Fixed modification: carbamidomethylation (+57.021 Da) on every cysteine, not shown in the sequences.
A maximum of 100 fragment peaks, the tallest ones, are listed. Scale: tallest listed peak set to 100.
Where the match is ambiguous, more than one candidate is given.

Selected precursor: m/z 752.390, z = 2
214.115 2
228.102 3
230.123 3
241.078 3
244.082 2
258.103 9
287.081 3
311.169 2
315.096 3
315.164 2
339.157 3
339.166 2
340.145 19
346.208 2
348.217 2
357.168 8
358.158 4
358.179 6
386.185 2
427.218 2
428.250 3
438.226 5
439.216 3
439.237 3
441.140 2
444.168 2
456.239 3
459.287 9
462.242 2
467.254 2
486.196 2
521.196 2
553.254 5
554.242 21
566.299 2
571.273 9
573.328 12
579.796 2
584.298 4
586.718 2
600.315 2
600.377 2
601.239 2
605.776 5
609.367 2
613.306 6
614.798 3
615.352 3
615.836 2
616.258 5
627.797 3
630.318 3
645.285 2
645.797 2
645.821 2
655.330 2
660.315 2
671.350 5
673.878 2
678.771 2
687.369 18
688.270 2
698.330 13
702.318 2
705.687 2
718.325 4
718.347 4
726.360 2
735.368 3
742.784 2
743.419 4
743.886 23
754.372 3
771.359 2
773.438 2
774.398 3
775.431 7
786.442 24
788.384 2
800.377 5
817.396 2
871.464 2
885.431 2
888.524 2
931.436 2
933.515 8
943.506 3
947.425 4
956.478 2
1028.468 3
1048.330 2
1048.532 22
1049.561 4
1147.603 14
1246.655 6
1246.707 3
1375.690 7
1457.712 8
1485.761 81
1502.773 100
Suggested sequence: QDIVDFVNNIQAK (uncertain); alternatively QDVIDFVNNIQAK (outside chance)
Precursor neutral mass: 1502.765 Da
Ion assignments (first sequence): 339.166 [b3-18] | 340.145 [b3-17] | 346.208 [y3] | 357.168 [b3] | 438.226 [b4-18] | 439.216 [b4-17] | 456.239 [b4] | 459.287 [y4] | 467.254 [y8(2+)] | 553.254 [b5-18] | 554.242 [b5-17] | 571.273 [b5] | 573.328 [y5] | 687.369 [y6] | 718.347 [b6] | 743.886 [prec-17(2+)] | 786.442 [y7] | 800.377 [b7-17] | 817.396 [b7] | 931.436 [b8] | 933.515 [y8] | 1028.468 [b9-17] | 1048.532 [y9] | 1147.603 [y10] | 1375.690 [y12]

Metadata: The peptides result from digestion with trypsin.